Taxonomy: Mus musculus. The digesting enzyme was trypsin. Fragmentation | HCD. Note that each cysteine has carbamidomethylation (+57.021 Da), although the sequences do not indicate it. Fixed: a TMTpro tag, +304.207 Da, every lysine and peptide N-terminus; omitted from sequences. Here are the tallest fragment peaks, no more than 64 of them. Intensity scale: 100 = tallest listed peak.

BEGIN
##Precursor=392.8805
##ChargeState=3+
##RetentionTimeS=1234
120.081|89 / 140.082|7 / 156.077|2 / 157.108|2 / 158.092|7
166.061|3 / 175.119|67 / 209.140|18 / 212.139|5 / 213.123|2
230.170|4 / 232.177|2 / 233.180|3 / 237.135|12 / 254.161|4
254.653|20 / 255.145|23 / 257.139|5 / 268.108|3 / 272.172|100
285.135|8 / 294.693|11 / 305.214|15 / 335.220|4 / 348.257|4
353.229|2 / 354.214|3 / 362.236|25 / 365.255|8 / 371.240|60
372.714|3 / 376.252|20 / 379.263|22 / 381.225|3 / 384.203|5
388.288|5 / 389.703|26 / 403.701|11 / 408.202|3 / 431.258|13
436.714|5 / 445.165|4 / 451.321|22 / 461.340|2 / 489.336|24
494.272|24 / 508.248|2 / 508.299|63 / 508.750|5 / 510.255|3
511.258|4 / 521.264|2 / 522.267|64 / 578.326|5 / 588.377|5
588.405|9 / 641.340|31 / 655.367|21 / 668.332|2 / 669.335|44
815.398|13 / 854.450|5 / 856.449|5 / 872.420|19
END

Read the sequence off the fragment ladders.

With a charge of 3+, the precursor at m/z 392.8805 amounts to 1175.620 Da as a neutral molecule.

y ions, from the C-terminus, starting at water plus a proton (19.018):
y1 175.119: +156.101 = R
y2 272.172: +97.053 = P
y3 371.240: +99.068 = V
y4 508.299: +137.059 = H
y5 655.367: +147.068 = F
y6 815.398: +160.031 = C(+57.02)
End of the y ladder to MH+: 361.23 = G with the terminal +304.21

b series, read from the N-terminus, beginning at a proton (1.007):
b1 362.236: +361.229 = G with the terminal +304.21
b2 522.267: +160.031 = C(+57.02)
b3 669.335: +147.068 = F

The matched peptide is GCFHVPR, calculated mass 1175.619 Da.

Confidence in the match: very strong, 99%
Identified fragments: 120.081 immonium F | 157.108 y1-H2O | 158.092 y1-NH3 | 175.119 y1 | 209.140 internal HV-CO | 237.135 internal HV | 254.161 y2-H2O | 254.653 y4 2+ | 255.145 y2-NH3 | 257.139 internal FH-CO | 272.172 y2 | 285.135 internal FH | 305.214 cleaved tag | 353.229 y3-H2O | 354.214 y3-NH3 | 362.236 b1 | 371.240 y3 | 384.203 internal FHV | 403.701 b4 2+ | 408.202 y6 2+ | 445.165 internal CFH | 494.272 a2 | 508.299 y4 | 522.267 b2 | 641.340 a3 | 655.367 y5 | 669.335 b3 | 815.398 y6